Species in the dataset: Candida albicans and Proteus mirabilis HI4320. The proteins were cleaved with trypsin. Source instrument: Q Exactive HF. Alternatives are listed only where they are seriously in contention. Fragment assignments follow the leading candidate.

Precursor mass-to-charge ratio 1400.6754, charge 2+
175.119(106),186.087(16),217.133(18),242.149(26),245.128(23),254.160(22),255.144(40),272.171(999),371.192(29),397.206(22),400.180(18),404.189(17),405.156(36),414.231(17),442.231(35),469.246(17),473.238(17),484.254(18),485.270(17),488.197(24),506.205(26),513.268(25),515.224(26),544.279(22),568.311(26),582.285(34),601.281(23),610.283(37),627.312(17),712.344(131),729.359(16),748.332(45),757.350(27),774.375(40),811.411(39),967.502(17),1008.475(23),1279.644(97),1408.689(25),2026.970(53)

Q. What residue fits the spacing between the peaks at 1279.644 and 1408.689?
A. Gap of 129.045 observed, consistent with residue mass 129.043 for glutamate (E).

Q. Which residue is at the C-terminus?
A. Arginine (R)

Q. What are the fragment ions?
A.
- y1 +R, 175.119
- y2 +P, 272.171
- y4 +PD, 484.254
- y6 +PM, 712.344
- y7 +V, 811.411
- y9 +GV, 967.502
- y12 +PNT, 1279.644
- y13 +E, 1408.689
- y18, 2026.970
- b3 +AGI, 242.149
- b4 +E, 371.192
- b5 +A, 442.231
- b6 +A, 513.268
- b7 +N, 627.312
- b8 +F, 774.375
- y2-H2O, 254.160
- y2-NH3, 255.144
- b7-NH3, 610.283
- b8-NH3, 757.350
- a5, 414.231
- a6, 485.270
- int(AN), 186.087
- int(FP-CO), 217.133
- int(FP), 245.128
- int(AANF), 404.189
- int(PFC(+57.02)), 405.156
- int(PFC(+57.02)T), 506.205
- int(PNTGVV), 568.311
- int(PFC(+57.02)TIE), 748.332

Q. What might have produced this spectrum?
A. {"AGIEAANFPFC(+57.02)TIEPNTGVVPMPDPR": 0.99}